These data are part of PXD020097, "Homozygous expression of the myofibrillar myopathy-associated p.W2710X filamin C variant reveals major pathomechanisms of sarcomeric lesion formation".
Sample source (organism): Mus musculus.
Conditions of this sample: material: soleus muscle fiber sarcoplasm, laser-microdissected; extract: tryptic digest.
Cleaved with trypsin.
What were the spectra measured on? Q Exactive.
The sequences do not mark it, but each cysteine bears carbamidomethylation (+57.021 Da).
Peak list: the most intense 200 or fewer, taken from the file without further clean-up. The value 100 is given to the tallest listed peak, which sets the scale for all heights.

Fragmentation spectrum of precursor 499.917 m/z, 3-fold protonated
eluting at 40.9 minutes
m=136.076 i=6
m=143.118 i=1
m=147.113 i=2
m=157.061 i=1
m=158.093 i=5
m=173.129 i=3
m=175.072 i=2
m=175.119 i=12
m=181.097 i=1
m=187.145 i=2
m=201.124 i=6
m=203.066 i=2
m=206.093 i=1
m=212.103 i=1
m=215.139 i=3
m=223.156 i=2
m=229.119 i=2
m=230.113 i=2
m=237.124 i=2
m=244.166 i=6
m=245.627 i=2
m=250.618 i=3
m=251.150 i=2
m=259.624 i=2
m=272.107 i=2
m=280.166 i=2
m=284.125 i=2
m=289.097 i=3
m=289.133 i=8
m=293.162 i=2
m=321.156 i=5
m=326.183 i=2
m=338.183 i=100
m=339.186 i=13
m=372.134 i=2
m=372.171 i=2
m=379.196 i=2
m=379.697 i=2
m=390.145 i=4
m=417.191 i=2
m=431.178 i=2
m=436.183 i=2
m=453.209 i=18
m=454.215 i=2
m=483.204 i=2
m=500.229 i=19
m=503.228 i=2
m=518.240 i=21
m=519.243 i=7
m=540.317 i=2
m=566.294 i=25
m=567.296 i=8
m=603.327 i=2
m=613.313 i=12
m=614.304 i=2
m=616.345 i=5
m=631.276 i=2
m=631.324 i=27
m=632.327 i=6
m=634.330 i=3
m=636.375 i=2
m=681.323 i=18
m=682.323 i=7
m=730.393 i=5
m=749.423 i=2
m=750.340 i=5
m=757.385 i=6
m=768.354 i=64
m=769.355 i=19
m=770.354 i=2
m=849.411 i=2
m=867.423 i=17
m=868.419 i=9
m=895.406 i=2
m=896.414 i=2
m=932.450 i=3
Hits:
- KCQTLVSDIDYR - near certain, 99%
Modified residues: only the fixed ones
Calculated monoisotopic mass: 1496.7293 Da
Intensity explained: 85%
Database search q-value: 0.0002
Protein: Nebulin (Neb, A0A571BF58)
Position in protein: 4795-4806
Neutral mass: 1496.729 Da
Order taken from the database: K1-C2
Peak identities:
ion	m/z
y1+	175.119
y2+	338.183
y3+	453.209
y4+	566.294
y5+	681.323
y6+	768.354
y7+	867.423
b2+	289.133
b3+	417.191
b4+	518.240
b4++	259.624
b5+	631.324
b6+	730.393
b8+	932.450
y1-NH3+	158.093
y2-NH3+	321.156
y3-NH3+	436.183
y6-H2O+	750.340
y7-H2O+	849.411
b2-NH3+	272.107
b4-H2O++	250.618
b5-H2O+	613.313
a5+	603.327
int(SD-CO)	175.072
int(TL-CO)	187.145
int(DI-CO)	201.124
int(SD)	203.066
int(QT-H2O)	212.103
int(TL)	215.139
int(DI)	229.119
int(QT)	230.113
int(CQ)	289.097
int(CQT-H2O)	372.134
int(CQT)	390.145
int(SDID)	431.178
int(CQTL)	503.228
Imm-Y	136.076
y2+ M+1	339.186
y3+ M+1	454.215
b4+ M+1	519.243
y4+ M+1	567.296
b5+ M+1	632.327
y5+ M+1	682.323
y6+ M+1	769.355
y6+ M+2	770.354
y7+ M+1	868.419